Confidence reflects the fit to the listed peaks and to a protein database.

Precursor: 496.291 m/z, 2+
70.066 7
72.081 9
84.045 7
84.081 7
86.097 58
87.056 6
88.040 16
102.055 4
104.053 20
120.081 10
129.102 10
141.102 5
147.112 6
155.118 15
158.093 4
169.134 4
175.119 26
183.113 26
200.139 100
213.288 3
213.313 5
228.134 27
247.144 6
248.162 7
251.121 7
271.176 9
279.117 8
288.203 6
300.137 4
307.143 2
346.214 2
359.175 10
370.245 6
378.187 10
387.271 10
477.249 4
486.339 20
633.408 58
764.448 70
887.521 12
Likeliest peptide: NLMFVVLR (0.99)
Modifications: none
Molecular formula: C46H78N12O10S
Share of listed intensity explained: 78%
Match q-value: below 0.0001
Protein's organism: Dreissena polymorpha
Order not shown by the fragments: N1-L2
Peak labels:
175.119: y(1)
288.203: y(2)
387.271: y(3)
486.339: y(4)
633.408: y(5)
764.448: y(6)
228.134: b(2)
359.175: b(3)
158.093: y(1)-NH3
271.176: y(2)-NH3
370.245: y(3)-NH3
87.056: a(1)
200.139: a(2)
247.144: internal-FV
251.121: internal-MF-CO
279.117: internal-MF
346.214: internal-FVV
378.187: internal-MFV
477.249: internal-MFVV
72.081: immonium V
86.097: immonium L/I
104.053: immonium M
120.081: immonium F

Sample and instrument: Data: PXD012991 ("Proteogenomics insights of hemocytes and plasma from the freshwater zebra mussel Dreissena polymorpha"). Sample source (organism): Dreissena polymorpha. Enzyme: trypsin. Which instrument? Q Exactive.